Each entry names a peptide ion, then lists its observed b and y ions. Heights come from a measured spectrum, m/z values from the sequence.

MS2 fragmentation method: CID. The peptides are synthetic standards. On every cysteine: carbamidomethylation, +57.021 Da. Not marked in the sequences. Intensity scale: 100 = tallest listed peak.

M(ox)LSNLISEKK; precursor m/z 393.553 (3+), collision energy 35
904.444;1 <b8+>
831.493;1 <y7+>
775.402;1 <b7+>
717.451;1 <y6+>
688.370;2 <b6+>
604.366;9 <y5+>
575.286;49 <b5+>
516.773;31 <b9++>
516.308;31 <y9++>
491.282;100 <y4+>
462.202;7 <b4+>
459.766;69 <y8++>
416.250;4 <y7++>
404.250;2 <y3+>
359.229;3 <y6++>
348.159;4 <b3+>
302.687;19 <y5++>
275.208;14 <y2+>
261.127;7 <b2+>
246.145;26 <y4++>
202.629;1 <y3++>
147.113;2 <y1+>
138.108;3 <y2++>

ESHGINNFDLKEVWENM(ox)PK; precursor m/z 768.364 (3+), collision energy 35
1404.683;1 <y11+>
1289.656;1 <y10+>
1255.607;1 <b11+>
1176.572;5 <y9+>
1127.512;18 <b10+>
1087.520;1 <y18++>
1048.477;48 <y8+>
1044.004;7 <y17++>
1030.463;16 <b17++>
1014.428;36 <b9+>
975.475;100 <y16++>
956.945;7 <b16++>
919.434;37 <y7+>
899.923;16 <b15++>
899.401;16 <b8+>
890.422;70 <y14++>
835.402;9 <b14++>
833.401;9 <y13++>
820.366;79 <y6+>
776.379;4 <y12++>
752.332;10 <b7+>
742.362;30 <b13++>
702.845;12 <y11++>
692.828;22 <b12++>
645.332;88 <y10++>
638.289;2 <b6+>
634.286;26 <y5+>
628.307;5 <b11++>
588.790;19 <y9++>
564.259;1 <b10++>
524.246;10 <b5+>
505.244;20 <y4+>
460.221;1 <y7++>
411.162;7 <b4+>
410.687;7 <y6++>
391.201;6 <y3+>
354.141;4 <b3+>
253.126;1 <y4++>
244.166;5 <y2+>

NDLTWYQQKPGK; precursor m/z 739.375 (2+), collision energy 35
1363.700;1 <y11+>
1331.638;3 <b11+>
1274.616;2 <b10+>
1248.674;4 <y10+>
1177.564;23 <b9+>
1135.589;62 <y9+>
1049.469;19 <b8+>
1034.542;87 <y8+>
921.410;9 <b7+>
848.462;92 <y7+>
793.352;9 <b6+>
685.399;29 <y6+>
682.354;16 <y11++>
666.323;3 <b11++>
637.812;1 <b10++>
630.288;7 <b5+>
624.840;100 <y10++>
589.285;3 <b9++>
568.298;21 <y9++>
557.341;17 <y5+>
517.775;11 <y8++>
444.209;20 <b4+>
429.282;19 <y4+>
424.735;1 <y7++>
343.203;25 <y6++>
343.161;25 <b3+>
301.187;57 <y3+>
230.077;6 <b2+>

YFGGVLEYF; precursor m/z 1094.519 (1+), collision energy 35
931.456;4 <y8+>
929.440;100 <b8+>
784.388;7 <y7+>
766.377;53 <b7+>
727.366;3 <y6+>
670.345;1 <y5+>
637.334;18 <b6+>
571.276;7 <y4+>
524.250;10 <b5+>
458.192;2 <y3+>
425.182;1 <b4+>
368.160;1 <b3+>
329.150;4 <y2+>

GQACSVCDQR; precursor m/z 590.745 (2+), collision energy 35
1006.372;17 <b9+>
995.403;84 <y8+>
924.366;58 <y7+>
878.313;52 <b8+>
764.336;81 <y6+>
763.286;21 <b7+>
677.304;24 <y5+>
603.255;16 <b6+>
578.235;100 <y4+>
504.187;13 <b5+>
498.205;66 <y8++>
418.204;35 <y3+>
417.155;24 <b4+>
339.155;2 <y5++>
303.178;57 <y2+>
257.124;20 <b3+>
186.087;25 <b2+>
175.119;5 <y1+>

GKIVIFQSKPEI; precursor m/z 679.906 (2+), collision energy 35
1227.710;1 <b11+>
1173.688;29 <y10+>
1098.667;1 <b10+>
1060.604;50 <y9+>
1001.614;98 <b9+>
961.535;66 <y8+>
873.519;24 <b8+>
848.451;100 <y7+>
786.487;26 <b7+>
701.383;19 <y6+>
658.429;30 <b6+>
651.395;2 <y11++>
614.358;29 <b11++>
587.348;2 <y10++>
573.324;34 <y5+>
549.837;3 <b10++>
511.360;51 <b5+>
501.311;1 <b9++>
486.292;24 <y4+>
481.271;1 <y8++>
437.263;1 <b8++>
398.276;38 <b4+>
358.197;65 <y3+>
351.195;1 <y6++>
299.208;16 <b3+>
261.145;2 <y2+>

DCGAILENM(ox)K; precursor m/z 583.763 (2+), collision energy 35
1020.412;4 <b9+>
891.460;61 <y8+>
873.377;3 <b8+>
834.439;9 <y7+>
763.402;71 <y6+>
759.334;26 <b7+>
650.318;100 <y5+>
630.292;34 <b6+>
537.234;56 <y4+>
526.249;10 <y9++>
517.208;65 <b5+>
446.234;1 <y8++>
417.723;1 <y7++>
408.191;32 <y3+>
404.123;42 <b4+>
382.205;1 <y6++>
333.086;17 <b3+>
294.148;3 <y2+>
276.065;20 <b2+>

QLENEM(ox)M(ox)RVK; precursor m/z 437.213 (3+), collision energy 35
1064.450;1 <b8+>
908.349;1 <b7+>
761.313;1 <b6+>
696.353;1 <y5+>
591.286;4 <y9++>
582.263;6 <b9++>
549.318;2 <y4+>
534.744;65 <y8++>
532.729;1 <b8++>
485.235;1 <b4+>
470.223;100 <y7++>
413.202;27 <y6++>
402.282;2 <y3+>
371.193;1 <b3+>
348.680;22 <y5++>
275.163;3 <y4++>
246.181;1 <y2+>
242.150;3 <b2+>
201.645;1 <y3++>
147.113;3 <y1+>

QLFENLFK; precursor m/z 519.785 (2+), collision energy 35
910.503;2 <y7+>
892.456;4 <b7+>
797.419;83 <y6+>
745.388;2 <b6+>
650.351;70 <y5+>
632.304;10 <b5+>
521.308;1 <y4+>
518.261;1 <b4+>
455.755;1 <y7++>
407.265;26 <y3+>
399.213;100 <y6++>
389.218;6 <b3+>
325.679;1 <y5++>
294.181;68 <y2+>
261.158;1 <y4++>
242.150;17 <b2+>
147.113;3 <y1+>

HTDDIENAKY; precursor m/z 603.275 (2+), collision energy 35
1068.484;26 <y9+>
1024.469;11 <b9+>
967.437;36 <y8+>
896.374;100 <b8+>
852.410;10 <y7+>
825.337;24 <b7+>
737.383;22 <y6+>
711.294;31 <b6+>
624.299;6 <y5+>
582.252;23 <b5+>
534.746;1 <y9++>
512.738;17 <b9++>
495.256;34 <y4+>
484.222;1 <y8++>
469.168;24 <b4+>
448.691;4 <b8++>
413.172;2 <b7++>
381.213;6 <y3+>
369.195;1 <y6++>
356.151;3 <b6++>
354.141;5 <b3+>
310.176;19 <y2+>
291.630;1 <b5++>
239.114;16 <b2+>
182.081;3 <y1+>

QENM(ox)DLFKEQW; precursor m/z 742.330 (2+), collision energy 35
1355.594;1 <y10+>
1279.562;8 <b10+>
1226.551;19 <y9+>
1151.504;18 <b9+>
1112.508;5 <y8+>
1022.461;13 <b8+>
965.473;16 <y7+>
894.366;31 <b7+>
850.446;28 <y6+>
747.298;5 <b6+>
737.362;1 <y5+>
640.285;65 <b10++>
634.214;9 <b5+>
613.779;13 <y9++>
590.293;100 <y4+>
576.255;13 <b9++>
556.758;3 <y8++>
519.187;6 <b4+>
511.734;5 <b8++>
483.240;1 <y7++>
462.198;11 <y3+>
372.151;2 <b3+>
369.184;4 <y5++>
333.156;12 <y2+>
258.108;12 <b2+>

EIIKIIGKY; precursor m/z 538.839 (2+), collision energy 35
947.629;1 <y8+>
895.598;45 <b8+>
834.545;100 <y7+>
767.503;22 <b7+>
721.461;84 <y6+>
710.481;50 <b6+>
597.397;32 <b5+>
593.366;66 <y5+>
484.313;10 <b4+>
480.282;72 <y4+>
474.318;25 <y8++>
448.302;63 <b8++>
417.776;44 <y7++>
384.255;6 <b7++>
367.198;87 <y3+>
361.234;13 <y6++>
356.218;16 <b3+>
310.176;28 <y2+>
299.202;25 <b5++>
297.186;1 <y5++>
243.134;45 <b2+>
182.081;42 <y1+>